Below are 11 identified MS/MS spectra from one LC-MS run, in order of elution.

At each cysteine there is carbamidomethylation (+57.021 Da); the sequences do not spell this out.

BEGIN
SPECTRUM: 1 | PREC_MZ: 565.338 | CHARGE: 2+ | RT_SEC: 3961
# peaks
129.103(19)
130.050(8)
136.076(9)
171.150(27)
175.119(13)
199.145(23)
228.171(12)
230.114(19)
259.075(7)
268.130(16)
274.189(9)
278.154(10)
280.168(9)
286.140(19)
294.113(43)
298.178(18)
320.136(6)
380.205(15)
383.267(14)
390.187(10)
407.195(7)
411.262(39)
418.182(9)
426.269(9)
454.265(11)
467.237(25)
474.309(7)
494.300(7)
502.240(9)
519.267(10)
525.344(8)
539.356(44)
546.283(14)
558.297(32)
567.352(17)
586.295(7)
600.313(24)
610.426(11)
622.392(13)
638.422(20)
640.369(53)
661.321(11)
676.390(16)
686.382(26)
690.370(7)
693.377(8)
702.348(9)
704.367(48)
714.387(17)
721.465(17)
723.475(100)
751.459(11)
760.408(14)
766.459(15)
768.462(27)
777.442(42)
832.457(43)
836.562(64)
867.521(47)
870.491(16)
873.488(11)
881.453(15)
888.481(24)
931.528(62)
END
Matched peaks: y2 at 294.11; y3 at 407.20; y6 at 704.37; y7 at 832.46; y8 at 931.53; b2 at 199.15; b7 at 723.48; b8 at 836.56; y1-NH3 at 130.05; y2-CH4SO at 230.11; y6-CH4SO at 640.37; y7-CH4SO at 768.46; a2 at 171.15; int(PSL-H2O) at 280.17; int(PSL) at 298.18; int(PSLI) at 411.26; int(KPSL) at 426.27; int(PSLIM(+15.99)) at 558.30
Best match: VVVKPSLIM(+15.99)Q
How sure: 99%
Lower-ranked matches: none in contention
Protein's organism: Toxoplasma gondii; Stretches of unproven order: P5-L7, M9-Q10

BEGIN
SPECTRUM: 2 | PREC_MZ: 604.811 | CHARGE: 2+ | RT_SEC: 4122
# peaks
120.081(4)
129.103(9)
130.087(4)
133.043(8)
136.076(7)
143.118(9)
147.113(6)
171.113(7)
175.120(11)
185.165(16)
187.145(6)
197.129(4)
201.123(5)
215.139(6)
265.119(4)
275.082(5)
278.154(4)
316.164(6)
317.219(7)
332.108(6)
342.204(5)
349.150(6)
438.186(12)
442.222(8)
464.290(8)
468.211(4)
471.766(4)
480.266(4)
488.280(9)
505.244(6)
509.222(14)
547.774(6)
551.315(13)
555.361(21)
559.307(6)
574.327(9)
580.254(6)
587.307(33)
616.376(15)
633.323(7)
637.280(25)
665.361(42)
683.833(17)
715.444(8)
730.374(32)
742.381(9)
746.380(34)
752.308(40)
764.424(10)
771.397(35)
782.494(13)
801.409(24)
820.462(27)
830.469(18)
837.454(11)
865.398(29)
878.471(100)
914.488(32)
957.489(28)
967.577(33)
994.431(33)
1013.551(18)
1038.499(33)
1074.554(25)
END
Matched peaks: y1 at 147.11; y3 at 317.22; y4 at 464.29; y5 at 551.32; y6 at 665.36; y7 at 764.42; y9 at 878.47; y10 at 1038.50; b2 at 171.11; y1-H2O at 129.10; y1-NH3 at 130.09; y2-NH3 at 201.12; a2 at 143.12; int(CGG) at 275.08; int(NSF) at 349.15; imm(F) at 120.08; imm(C(cam)) at 133.04
Best match: GLCGGVNSFVAK
How sure: 99%
Lower-ranked matches: none in contention
Protein's organism: Toxoplasma gondii; Stretches of unproven order: G1-L2, V10-A11

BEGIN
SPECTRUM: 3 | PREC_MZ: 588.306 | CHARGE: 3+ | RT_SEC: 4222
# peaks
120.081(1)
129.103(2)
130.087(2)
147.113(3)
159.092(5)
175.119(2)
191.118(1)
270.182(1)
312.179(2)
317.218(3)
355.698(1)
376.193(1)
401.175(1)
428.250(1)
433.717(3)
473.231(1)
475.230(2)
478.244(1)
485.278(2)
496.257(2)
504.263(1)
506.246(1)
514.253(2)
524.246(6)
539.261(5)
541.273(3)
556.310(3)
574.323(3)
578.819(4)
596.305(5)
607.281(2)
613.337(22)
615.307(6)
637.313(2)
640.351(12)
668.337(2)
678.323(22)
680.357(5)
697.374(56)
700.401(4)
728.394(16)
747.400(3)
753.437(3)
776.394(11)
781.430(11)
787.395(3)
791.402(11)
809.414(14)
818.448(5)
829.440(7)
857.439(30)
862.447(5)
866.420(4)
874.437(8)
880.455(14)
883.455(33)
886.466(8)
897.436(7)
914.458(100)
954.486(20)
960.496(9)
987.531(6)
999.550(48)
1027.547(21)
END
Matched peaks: y1 at 175.12; y2 at 312.18; y5 at 640.35; y6 at 697.37; y7 at 883.46; y8 at 954.49; b5 at 524.25; b8 at 809.41; b9 at 880.46; y6-NH3 at 680.36; y7-NH3 at 866.42; y7-NH3++ at 433.72; b6-H2O at 607.28; b7-H2O at 678.32; b8-H2O at 791.40; b9-H2O at 862.45; imm(W) at 159.09
Best match: EGSHITAIAWGTQVHR
How sure: 90%
Lower-ranked matches: none in contention
Protein's organism: Toxoplasma gondii; Stretches of unproven order: E1-I5, T6-I8, T12-V14
Likely co-fragmented peptide: RDELTLEGIK, charge 2, m/z 587.33; its peaks: y1 at 147.11; y3 at 317.22; b3 at 401.18; b5 at 615.31; b6 at 728.39; b7 at 857.44; b8 at 914.46; b9 at 1027.55

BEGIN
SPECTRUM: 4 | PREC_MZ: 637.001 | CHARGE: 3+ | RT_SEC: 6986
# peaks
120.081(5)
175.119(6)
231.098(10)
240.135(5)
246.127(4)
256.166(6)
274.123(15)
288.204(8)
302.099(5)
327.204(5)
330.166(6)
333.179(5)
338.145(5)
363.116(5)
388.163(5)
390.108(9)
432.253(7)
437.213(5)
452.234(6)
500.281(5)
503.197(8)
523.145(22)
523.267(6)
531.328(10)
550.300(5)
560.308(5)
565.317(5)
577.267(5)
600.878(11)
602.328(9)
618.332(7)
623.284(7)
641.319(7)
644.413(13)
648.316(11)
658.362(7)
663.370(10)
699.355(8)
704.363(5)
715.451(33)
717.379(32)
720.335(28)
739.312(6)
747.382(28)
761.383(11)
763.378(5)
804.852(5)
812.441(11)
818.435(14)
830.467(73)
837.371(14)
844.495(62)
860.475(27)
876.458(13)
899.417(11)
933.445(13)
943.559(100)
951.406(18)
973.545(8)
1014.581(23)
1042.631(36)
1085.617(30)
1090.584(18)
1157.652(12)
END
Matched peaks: y3 at 333.18; y4 at 432.25; y5 at 560.31; y6 at 720.34; y9 at 933.45; b6 at 663.37; b11 at 1090.58
Best match: LIGLHEIAEGGVCQVADK
How sure: 90%
Lower-ranked matches: none in contention
Protein's organism: Toxoplasma gondii; Stretches of unproven order: L1-E6, I7-E9, A16-K18

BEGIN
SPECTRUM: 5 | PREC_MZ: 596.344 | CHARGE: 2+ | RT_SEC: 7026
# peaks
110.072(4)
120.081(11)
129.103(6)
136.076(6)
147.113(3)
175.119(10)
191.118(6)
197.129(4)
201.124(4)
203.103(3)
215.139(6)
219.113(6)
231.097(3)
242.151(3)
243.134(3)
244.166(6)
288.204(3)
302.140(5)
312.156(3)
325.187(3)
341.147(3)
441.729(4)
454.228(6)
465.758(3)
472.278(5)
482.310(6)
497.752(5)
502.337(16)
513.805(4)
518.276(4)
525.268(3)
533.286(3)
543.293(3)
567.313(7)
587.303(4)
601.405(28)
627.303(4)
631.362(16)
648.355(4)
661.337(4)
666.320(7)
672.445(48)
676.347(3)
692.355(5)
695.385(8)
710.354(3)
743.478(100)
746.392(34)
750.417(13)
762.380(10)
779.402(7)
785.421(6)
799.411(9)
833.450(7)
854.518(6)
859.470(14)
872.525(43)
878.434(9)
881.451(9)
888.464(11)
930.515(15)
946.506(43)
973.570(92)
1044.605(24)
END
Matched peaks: y1 at 175.12; y2 at 288.20; y4 at 502.34; y5 at 601.41; y6 at 672.45; y7 at 743.48; y8 at 872.53; y9 at 973.57; y10 at 1044.61; b2 at 219.11; y8-H2O at 854.52; y10-H2O++ at 513.81; a2 at 191.12; int(TI-H2O) at 197.13; int(VT) at 201.12; int(TE-CO) at 203.10; int(TI) at 215.14; int(TE) at 231.10; int(AAV) at 242.15; imm(F) at 120.08
Best match: FATEAAVTILR
How sure: 99%
Lower-ranked matches: none in contention
Protein's organism: Toxoplasma gondii; Stretches of unproven order: T8-I9

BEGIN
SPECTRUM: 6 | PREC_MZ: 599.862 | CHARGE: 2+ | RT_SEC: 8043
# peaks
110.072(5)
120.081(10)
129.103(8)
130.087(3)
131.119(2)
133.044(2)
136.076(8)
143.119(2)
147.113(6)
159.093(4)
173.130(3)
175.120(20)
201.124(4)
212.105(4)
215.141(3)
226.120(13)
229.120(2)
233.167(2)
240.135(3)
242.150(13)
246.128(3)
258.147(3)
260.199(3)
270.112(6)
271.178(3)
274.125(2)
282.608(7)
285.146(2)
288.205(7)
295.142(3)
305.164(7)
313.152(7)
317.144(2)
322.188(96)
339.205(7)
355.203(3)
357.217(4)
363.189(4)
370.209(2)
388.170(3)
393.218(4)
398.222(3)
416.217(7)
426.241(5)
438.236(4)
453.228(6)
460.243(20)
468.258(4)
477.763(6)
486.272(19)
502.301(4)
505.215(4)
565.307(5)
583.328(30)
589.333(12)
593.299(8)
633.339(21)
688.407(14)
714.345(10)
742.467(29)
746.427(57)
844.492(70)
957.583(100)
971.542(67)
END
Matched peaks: y1 at 175.12; y2 at 288.21; y5 at 589.33; y6 at 688.41; y8 at 844.49; y9 at 957.58; b2 at 242.15; y2-NH3 at 271.18
Best match: LQIGVVATELR
How sure: 98%
Lower-ranked matches: none in contention
Protein's organism: Toxoplasma gondii; Stretches of unproven order: L1-Q2, G4-V5, A7-E9

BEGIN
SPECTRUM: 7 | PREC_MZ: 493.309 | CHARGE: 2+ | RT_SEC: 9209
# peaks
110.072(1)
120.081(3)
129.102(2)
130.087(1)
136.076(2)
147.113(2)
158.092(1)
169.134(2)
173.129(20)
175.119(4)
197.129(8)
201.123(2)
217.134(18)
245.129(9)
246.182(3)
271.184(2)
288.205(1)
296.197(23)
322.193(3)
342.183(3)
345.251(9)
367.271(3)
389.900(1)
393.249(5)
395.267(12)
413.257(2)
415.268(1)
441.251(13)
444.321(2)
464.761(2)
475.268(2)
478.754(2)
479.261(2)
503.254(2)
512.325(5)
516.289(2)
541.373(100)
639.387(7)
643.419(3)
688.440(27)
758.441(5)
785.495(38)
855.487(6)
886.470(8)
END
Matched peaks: y1 at 147.11; y2 at 246.18; y3 at 345.25; y4 at 444.32; y5 at 541.37; y6 at 688.44; y7 at 785.50; y7++ at 393.25; b2 at 201.12; y1-H2O at 129.10; y1-NH3 at 130.09; a2 at 173.13; int(PV-CO) at 169.13; int(PV) at 197.13; int(PF-CO) at 217.13; int(PF) at 245.13; int(PVV) at 296.20; int(PFP) at 342.18; int(PVVV) at 395.27; int(PFPV) at 441.25; int(PFPVVV) at 639.39; imm(F) at 120.08
Best match: SLPFPVVVK
How sure: 99%
Lower-ranked matches: none in contention
Protein's organism: Toxoplasma gondii; Stretches of unproven order: S1-L2

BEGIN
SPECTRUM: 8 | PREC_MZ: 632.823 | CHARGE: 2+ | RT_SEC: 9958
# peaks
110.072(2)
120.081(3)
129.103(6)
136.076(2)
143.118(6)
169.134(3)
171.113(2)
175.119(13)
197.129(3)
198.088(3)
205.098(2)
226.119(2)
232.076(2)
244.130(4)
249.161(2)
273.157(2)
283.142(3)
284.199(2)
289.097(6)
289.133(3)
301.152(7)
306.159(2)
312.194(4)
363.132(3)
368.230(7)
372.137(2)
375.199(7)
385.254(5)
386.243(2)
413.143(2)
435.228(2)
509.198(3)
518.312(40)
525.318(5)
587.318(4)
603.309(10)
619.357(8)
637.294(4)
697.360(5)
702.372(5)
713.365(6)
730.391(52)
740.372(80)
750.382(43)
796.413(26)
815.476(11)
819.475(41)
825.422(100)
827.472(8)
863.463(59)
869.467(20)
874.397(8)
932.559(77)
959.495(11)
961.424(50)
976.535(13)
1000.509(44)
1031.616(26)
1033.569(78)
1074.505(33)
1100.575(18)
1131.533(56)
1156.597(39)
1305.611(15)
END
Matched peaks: y1 at 175.12; y3 at 375.20; y5 at 603.31; y6 at 750.38; y7 at 863.46; y9 at 1033.57; b2 at 232.08; b3 at 289.10; int(GLL) at 284.20; imm(F) at 120.08
Best match: ACGLLFLDAER
How sure: 99%
Lower-ranked matches: none in contention
Protein's organism: Toxoplasma gondii; Stretches of unproven order: A1-C2, L7-D8, A9-E10
Likely co-fragmented peptide: SGVGISSMGVMRPDLVMR, charge 3, m/z 631.32; its peaks: b3 at 244.13; b4 at 301.15; y2 at 306.16; y4 at 518.31; y6 at 730.39

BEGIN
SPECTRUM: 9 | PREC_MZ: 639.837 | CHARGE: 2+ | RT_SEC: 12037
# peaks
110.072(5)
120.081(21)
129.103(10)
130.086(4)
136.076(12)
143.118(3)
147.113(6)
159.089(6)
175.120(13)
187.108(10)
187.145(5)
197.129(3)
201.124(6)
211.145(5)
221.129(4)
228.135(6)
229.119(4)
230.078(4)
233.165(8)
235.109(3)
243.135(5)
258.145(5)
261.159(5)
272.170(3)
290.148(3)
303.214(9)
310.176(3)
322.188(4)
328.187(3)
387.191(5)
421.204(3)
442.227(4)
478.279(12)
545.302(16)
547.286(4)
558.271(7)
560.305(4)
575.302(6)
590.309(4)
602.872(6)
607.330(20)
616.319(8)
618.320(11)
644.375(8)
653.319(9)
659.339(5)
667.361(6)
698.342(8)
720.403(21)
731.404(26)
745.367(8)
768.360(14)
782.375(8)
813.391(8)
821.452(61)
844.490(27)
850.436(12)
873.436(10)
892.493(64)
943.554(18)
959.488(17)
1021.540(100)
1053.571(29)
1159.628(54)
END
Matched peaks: y1 at 175.12; y2 at 322.19; y4 at 478.28; y5 at 607.33; y6 at 720.40; y7 at 821.45; y8 at 892.49; y9 at 1021.54; b3 at 258.15; b4 at 387.19; int(IE) at 243.14; imm(F) at 120.08
Best match: SGIEATIEGVFR
How sure: 99%
Lower-ranked matches: none in contention
Protein's organism: Toxoplasma gondii; Stretches of unproven order: S1-I3, G9-V10

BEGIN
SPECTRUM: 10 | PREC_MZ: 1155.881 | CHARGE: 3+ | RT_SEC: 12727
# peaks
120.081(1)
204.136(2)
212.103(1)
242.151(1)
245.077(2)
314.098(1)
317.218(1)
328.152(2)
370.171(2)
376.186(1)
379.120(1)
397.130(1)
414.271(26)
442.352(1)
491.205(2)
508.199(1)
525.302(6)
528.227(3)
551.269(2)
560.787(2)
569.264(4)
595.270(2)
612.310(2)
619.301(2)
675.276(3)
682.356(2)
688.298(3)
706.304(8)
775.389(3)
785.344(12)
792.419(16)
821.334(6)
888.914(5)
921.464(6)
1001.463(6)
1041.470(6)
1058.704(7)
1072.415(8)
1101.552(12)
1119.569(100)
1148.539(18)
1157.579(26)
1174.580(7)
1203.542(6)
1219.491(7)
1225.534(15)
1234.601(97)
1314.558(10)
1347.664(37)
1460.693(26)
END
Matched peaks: y2 at 204.14; y3 at 317.22; y4 at 414.27; y7 at 792.42; y8 at 921.46; y10 at 1119.57; y11 at 1234.60; y12 at 1347.66; b3 at 242.15; b8 at 682.36; y5-NH3 at 525.30; y7-NH3 at 775.39; y10-H2O at 1101.55; int(PN) at 212.10; int(DE) at 245.08; int(PTE) at 328.15; int(PNGT) at 370.17; int(DFI) at 376.19; int(PTESYQ) at 706.30; imm(F) at 120.08
Best match: GALPNGTAQTDGDDFIDESTLIDPTESYQPLGK
How sure: 90%
Lower-ranked matches: none in contention
Stretches of unproven order: G1-L3, P4-A8, Q9-L21, P24-T25, S27-Q29, G32-K33

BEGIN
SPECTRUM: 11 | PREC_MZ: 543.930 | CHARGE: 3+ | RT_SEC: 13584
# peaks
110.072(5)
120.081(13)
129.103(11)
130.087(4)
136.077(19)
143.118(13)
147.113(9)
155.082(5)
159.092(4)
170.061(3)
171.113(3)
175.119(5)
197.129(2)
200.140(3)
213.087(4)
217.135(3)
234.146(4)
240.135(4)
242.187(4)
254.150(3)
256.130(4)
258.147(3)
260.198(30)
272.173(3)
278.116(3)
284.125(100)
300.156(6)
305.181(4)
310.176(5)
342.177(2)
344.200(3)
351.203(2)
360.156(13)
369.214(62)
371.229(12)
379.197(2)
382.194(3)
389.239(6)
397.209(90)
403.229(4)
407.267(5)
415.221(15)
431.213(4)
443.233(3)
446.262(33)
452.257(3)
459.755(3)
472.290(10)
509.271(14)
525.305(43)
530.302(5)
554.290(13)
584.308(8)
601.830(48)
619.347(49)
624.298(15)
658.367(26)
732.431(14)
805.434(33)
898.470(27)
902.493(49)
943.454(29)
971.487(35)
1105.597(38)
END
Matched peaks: y1 at 147.11; y2 at 234.15; y3 at 305.18; y4 at 452.26; y5 at 509.27; y6 at 624.30; y9 at 971.49; b2 at 278.12; y1-H2O at 129.10; y1-NH3 at 130.09; imm(H) at 110.07; imm(F) at 120.08; imm(Y) at 136.08
Best match: YNLMHSFLDGFASK
How sure: 90%
Lower-ranked matches: none in contention
Protein's organism: Toxoplasma gondii; Stretches of unproven order: Y1-N2, L3-H5, S6-L8
Likely co-fragmented peptide: GIEKPPFELPDFIK, charge 3, m/z 543.97; its peaks: b2 at 171.11; y2 at 260.20; b3 at 300.16; y3 at 407.27; b5 at 525.31; y5 at 619.35; y6 at 732.43; b8 at 898.47; y9 at 1105.60

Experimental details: Species listed for the study: Homo sapiens and Toxoplasma gondii RH. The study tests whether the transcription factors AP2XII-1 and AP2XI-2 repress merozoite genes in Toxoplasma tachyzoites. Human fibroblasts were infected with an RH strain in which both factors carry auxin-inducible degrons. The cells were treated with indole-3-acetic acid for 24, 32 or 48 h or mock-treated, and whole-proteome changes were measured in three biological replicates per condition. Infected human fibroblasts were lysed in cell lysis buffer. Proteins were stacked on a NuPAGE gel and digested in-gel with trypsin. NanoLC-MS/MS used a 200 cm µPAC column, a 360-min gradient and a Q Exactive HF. Conditions of this sample: strain: RH AP2XII-1 mAID / AP2XI-2 mAID; material: infected human foreskin fibroblast cells; genotype: AP2XII-1 and AP2XI-2 conditional double knockdown (auxin-inducible degron); treatment: indole-3-acetic acid (AP2 depletion); time: 48 h; medium: DMEM with 10% fetal bovine serum. The peptides result from digestion with trypsin. Spectrometer: Q Exactive HF.